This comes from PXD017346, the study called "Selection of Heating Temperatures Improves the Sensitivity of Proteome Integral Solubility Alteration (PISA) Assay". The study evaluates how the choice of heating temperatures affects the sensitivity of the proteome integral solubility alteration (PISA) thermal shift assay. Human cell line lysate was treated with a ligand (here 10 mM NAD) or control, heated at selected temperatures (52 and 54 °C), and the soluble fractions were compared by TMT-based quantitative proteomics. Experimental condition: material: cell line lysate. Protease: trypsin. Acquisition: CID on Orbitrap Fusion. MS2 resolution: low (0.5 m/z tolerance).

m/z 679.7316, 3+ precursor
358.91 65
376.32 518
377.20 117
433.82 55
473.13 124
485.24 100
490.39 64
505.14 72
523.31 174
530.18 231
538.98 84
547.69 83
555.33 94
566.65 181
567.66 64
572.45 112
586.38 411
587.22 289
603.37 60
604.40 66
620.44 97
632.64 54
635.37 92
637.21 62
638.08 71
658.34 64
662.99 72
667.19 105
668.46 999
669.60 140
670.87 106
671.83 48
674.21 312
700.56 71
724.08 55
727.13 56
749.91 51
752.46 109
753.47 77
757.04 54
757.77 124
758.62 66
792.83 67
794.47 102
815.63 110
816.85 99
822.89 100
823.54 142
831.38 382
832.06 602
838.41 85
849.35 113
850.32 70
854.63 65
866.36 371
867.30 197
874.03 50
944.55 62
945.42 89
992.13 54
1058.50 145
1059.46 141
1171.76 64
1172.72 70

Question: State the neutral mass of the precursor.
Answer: First m/z − 1.00728, then × 3: 2036.173 Da.

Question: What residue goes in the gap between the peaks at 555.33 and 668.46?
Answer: Observed 113.13, residue mass 113.08, matched to leucine or isoleucine (L/I).

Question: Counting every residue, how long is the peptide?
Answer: Residue count: 13.

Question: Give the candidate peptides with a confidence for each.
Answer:
1) [TMT6plex]-LLVIFENINDNFK[TMT6plex] (0.99)

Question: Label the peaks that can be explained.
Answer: 668.46 [b4+] | 376.32 [y1+] | 586.38 [b8++] | 831.38 [b12++] | 866.36 [y5+] | 530.18 [b7++] | 867.30 [y5+ 13C] | 523.31 [y2+] | 1058.50 [b7+] | 669.60 [b4+ 13C] | 473.13 [b6++] | 757.77 [b11++] | 377.20 [y1+ 13C] | 849.35 [y5-NH3+] | 815.63 [b5+] | 752.46 [y4+] | 555.33 [b3+] | 547.69 [y7++] | 850.32 [y5-NH3+ 13C] | 490.39 [y6++] | 1171.76 [b8+] | 944.55 [b6+] | 637.21 [y3+] | 433.82 [y5++]

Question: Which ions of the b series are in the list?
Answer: b3, b4, b5, b6, b7, b8, b11 and b12.

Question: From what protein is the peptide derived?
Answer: Armadillo repeat-containing X-linked protein 3 (ARMCX3, Q9UH62), residues 305 to 317.